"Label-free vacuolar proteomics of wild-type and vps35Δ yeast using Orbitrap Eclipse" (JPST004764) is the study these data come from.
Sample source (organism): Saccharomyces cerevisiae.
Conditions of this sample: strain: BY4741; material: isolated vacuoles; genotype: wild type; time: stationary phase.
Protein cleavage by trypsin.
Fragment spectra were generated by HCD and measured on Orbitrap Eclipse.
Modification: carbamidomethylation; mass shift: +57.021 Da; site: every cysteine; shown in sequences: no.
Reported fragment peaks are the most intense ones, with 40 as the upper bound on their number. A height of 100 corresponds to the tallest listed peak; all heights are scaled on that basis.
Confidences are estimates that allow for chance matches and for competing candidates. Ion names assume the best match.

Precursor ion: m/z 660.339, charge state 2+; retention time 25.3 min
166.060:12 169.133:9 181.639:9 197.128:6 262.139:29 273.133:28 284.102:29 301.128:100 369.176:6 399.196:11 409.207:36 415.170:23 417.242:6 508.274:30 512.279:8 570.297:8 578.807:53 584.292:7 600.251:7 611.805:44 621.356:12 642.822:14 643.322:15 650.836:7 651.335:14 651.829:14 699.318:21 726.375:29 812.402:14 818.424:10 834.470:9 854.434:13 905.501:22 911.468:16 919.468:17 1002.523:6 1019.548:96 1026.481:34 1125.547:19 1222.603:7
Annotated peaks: 262.139 -> y2, 273.133 -> a2, 301.128 -> b2, 399.196 -> internal NANV, 409.207 -> y3, 415.170 -> b3, 508.274 -> y4, 570.297 -> y10-NH3 2+, 578.807 -> y10 2+, 600.251 -> b5, 621.356 -> y5, 651.335 -> parent-H2O 2+, 651.829 -> parent-NH3 2+, 699.318 -> b6, 812.402 -> b7, 834.470 -> y7, 905.501 -> y8, 911.468 -> b8, 1002.523 -> y9-NH3, 1019.548 -> y9
Possible sequences:
* YHNANVIVFDK | 99%
PTMs: none
Elemental formula: C61H90N16O17
Calculated monoisotopic mass: 1318.6670 Da
Explained intensity: 64%
Cleavages seen: 9 of 10
Measured neutral mass: 1318.663 Da